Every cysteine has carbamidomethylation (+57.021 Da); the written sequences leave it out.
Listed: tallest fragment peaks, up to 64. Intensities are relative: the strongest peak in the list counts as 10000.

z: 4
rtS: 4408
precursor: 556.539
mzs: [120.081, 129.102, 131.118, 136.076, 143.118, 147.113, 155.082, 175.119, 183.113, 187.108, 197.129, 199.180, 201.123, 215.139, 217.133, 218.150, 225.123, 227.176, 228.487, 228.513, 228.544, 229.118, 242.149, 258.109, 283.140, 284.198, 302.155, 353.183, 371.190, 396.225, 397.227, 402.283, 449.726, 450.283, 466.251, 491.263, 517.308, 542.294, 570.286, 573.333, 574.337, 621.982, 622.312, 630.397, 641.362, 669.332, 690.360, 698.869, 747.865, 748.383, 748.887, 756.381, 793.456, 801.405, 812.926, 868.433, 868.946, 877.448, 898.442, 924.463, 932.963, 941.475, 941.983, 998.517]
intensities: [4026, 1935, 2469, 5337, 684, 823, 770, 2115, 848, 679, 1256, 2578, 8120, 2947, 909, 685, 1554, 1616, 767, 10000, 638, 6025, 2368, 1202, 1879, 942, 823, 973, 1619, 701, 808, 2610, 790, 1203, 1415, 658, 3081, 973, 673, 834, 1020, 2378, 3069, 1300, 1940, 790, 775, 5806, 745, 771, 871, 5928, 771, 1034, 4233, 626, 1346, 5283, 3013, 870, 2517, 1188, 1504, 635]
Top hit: VELQELN[Deamidated]DRFANYIDKVR - confident
Formula: C98H155N27O32
Calculated monoisotopic mass: 2222.1331 Da
Matched intensity: 58%
Organism: Homo sapiens
Measured neutral mass: 2222.127 Da
Residues whose order the peaks leave open: V1-E2, R9-N12, K16-V17
Fragment annotation: imm(F) = 120.081; imm(Y) = 136.076; y1 = 175.119; a2 = 201.123; b2 = 229.118; internal LQ = 242.149; internal QE = 258.109; internal ELQ-H2O = 353.183; internal ELQ = 371.190; y6++ = 397.227; y3 = 402.283; y11+++ = 466.251; y4 = 517.308; y13+++ = 542.294; y5 = 630.397; y10++ = 641.362; y11-NH3++ = 690.360; y11++ = 698.869; y12-NH3++ = 747.865; y12++ = 756.381; y6 = 793.456; y13++ = 812.926; y14-H2O++ = 868.433; y14-NH3++ = 868.946; y14++ = 877.448; y15-NH3++ = 932.963; y15++ = 941.475; y15++ isotope = 941.983

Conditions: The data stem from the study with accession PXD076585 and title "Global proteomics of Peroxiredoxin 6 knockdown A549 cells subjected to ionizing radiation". The sample was taken from Homo sapiens. Recorded for this sample: strain: A549; material: cells. The digesting enzyme was trypsin. Instrument: Orbitrap Exploris 480; fragmentation: HCD.